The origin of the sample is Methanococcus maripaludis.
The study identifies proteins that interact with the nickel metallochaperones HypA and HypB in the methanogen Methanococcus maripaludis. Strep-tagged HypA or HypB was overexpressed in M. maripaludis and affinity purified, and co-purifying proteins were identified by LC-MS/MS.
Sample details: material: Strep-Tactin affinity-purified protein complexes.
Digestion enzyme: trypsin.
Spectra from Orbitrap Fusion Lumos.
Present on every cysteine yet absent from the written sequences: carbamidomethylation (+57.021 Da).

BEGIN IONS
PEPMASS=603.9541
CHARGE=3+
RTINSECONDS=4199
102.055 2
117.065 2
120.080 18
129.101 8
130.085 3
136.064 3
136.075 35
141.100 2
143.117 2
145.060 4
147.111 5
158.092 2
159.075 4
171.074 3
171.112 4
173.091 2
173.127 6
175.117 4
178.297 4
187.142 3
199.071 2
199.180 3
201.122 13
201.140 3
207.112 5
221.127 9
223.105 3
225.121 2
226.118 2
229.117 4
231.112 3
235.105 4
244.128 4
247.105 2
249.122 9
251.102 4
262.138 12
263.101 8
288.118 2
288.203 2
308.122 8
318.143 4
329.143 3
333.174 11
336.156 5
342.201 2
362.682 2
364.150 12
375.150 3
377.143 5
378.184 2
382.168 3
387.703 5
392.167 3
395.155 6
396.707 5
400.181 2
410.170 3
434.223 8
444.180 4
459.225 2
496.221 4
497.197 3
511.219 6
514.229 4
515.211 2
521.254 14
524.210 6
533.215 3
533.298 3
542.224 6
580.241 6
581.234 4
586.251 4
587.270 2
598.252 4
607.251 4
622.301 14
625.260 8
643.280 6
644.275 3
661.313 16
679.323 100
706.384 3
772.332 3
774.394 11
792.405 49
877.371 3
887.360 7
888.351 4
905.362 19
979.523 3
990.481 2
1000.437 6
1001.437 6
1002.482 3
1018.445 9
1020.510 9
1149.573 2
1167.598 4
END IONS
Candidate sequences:
1. SGYSFTFDIIGTSTADK, 0.99
Modified residues: none | Monoisotopic mass: 1808.8469 Da | Precursor mass error: -3.5 ppm | Intensity explained: 80% | Cleavages seen: 14 of 16 | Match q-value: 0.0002 | Protein match: Methanogen extracellular protein (TIGR04279 family) (HNP92_001025, A0A7J9S5Y7) | Protein positions: 546-562 | Precursor neutral mass: 1808.840 Da | Order not shown by the fragments: S1-G2, T6-F7
Peak labels: [(679.323, "y7"), (792.405, "y8"), (136.075, "Imm-Y"), (905.362, "b8"), (120.080, "Imm-F"), (661.313, "y7-18"), (622.301, "y6"), (521.254, "y5"), (201.122, "internal DI-28"), (262.138, "y2"), (364.150, "internal TFD"), (774.394, "y8-18"), (333.174, "y3"), (1020.510, "y10"), (221.127, "internal FT-28"), (1018.445, "b9"), (249.122, "internal FT"), (308.122, "b3"), (263.101, "internal FD"), (129.101, "y1-18"), (434.223, "y4"), (625.260, "b6-18"), (887.360, "b8-18"), (511.219, "internal FTFD"), (542.224, "b5"), (1001.437, "b9-18 iso1"), (395.155, "b4"), (524.210, "b5-18"), (1000.437, "b9-18"), (147.111, "y1"), (377.143, "b4-18"), (387.703, "y8-18^2"), (336.156, "internal SFT"), (396.707, "y8^2"), (207.112, "internal SF-28"), (514.229, "a5"), (251.102, "internal YS"), (235.105, "internal SF"), (244.128, "y2-18"), (229.117, "internal DI"), (159.075, "internal GT"), (171.112, "internal IG"), (318.143, "internal SFT-18"), (145.060, "b2"), (231.112, "internal FT-18"), (375.150, "internal STAD"), (772.332, "b7-18"), (877.371, "a8"), (223.105, "internal YS-28"), (130.085, "y1-17"), (1149.573, "y11-18"), (288.118, "internal TAD"), (173.091, "internal TA"), (143.117, "internal IG-28"), (342.201, "internal DII"), (117.065, "a2")]